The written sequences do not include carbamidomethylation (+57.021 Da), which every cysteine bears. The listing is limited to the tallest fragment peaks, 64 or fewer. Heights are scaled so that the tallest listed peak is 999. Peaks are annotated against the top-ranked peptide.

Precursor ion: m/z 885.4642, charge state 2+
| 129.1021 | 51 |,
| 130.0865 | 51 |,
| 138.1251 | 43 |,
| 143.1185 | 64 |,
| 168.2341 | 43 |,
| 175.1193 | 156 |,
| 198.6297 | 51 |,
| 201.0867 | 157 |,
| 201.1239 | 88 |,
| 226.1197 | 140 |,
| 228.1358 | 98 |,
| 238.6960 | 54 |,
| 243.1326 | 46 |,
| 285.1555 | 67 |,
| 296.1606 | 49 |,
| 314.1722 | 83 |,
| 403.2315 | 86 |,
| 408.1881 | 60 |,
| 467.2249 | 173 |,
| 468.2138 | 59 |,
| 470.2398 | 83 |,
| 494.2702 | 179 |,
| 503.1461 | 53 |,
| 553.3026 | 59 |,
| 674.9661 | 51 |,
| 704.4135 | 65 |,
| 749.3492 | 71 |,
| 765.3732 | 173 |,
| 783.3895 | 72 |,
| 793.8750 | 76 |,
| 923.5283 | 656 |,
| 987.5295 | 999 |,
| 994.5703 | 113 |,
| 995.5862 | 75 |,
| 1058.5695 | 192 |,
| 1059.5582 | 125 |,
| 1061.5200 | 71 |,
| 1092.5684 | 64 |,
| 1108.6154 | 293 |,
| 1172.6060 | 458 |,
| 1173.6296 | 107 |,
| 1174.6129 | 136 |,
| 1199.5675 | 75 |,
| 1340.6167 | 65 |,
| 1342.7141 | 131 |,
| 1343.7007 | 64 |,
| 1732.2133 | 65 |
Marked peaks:
175.1193 y(1)
201.0867 b(2)
228.1358 internal LN
285.1555 internal LNG
296.1606 b(3)-H2O
314.1722 b(3)
467.2249 b(5)-H2O
468.2138 b(5)-NH3
494.2702 y(9)(2+)
704.4135 y(6)
783.3895 b(8)
923.5283 y(9)-CH4SO
987.5295 y(9)
994.5703 y(10)-CH4SO
1058.5695 y(10)
1108.6154 y(11)-CH4SO
1172.6060 y(11)
1342.7141 y(13)
Candidate: EALNGLNAPADM[+15.9949]GLIVR
P(correct): 99%
Competing matches: none
PTMs: oxidation on M12 | Monoisotopic mass: 1768.9142 Da | Explained intensity: 65% | Bond coverage: 8 of 16

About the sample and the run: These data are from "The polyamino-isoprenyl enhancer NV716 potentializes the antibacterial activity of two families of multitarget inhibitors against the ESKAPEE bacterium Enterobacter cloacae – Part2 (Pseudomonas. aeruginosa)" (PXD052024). Organism: Pseudomonas aeruginosa BWHPSA046. The sample: strain: PAO1; material: total cell lysate; extract: streptavidin enrichment of desthiobiotin-clicked proteins. The digestion used trypsin. For these measurements the instrument was Q Exactive Plus. Fragments with a clear isotope pattern were recalculated as singly charged ions.